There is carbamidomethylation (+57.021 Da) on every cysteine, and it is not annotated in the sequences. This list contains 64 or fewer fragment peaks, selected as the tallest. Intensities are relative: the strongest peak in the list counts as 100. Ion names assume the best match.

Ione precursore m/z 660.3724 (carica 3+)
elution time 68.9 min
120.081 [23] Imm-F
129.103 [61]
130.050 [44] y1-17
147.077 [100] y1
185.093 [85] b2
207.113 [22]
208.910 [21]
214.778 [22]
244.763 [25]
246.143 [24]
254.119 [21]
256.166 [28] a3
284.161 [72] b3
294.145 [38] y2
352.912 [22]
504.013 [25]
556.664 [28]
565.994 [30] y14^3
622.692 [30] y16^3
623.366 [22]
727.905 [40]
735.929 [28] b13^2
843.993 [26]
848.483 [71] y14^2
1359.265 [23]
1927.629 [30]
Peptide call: [Acetyl]-AAVLKKRALAEYNKSFQ, probable
Molecular formula: C90H147N25O25
Theoretical neutral mass: 1978.1000 Da
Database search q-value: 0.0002
Precursor neutral mass: 1978.095 Da
Order not shown by the fragments: L4-N13, K14-S15

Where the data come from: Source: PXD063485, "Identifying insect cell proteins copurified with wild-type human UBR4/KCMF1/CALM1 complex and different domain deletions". This sample is of Trichoplusia ni origin. Recorded for this sample: strain: High Five cells; material: purified recombinant human UBR4/KCMF1/CALM1 complex with copurified insect proteins; extract: HisTrap affinity and size-exclusion purification. The sample was digested using Asp-N. The instrument in this experiment was Orbitrap Exploris 480; ions were fragmented by HCD.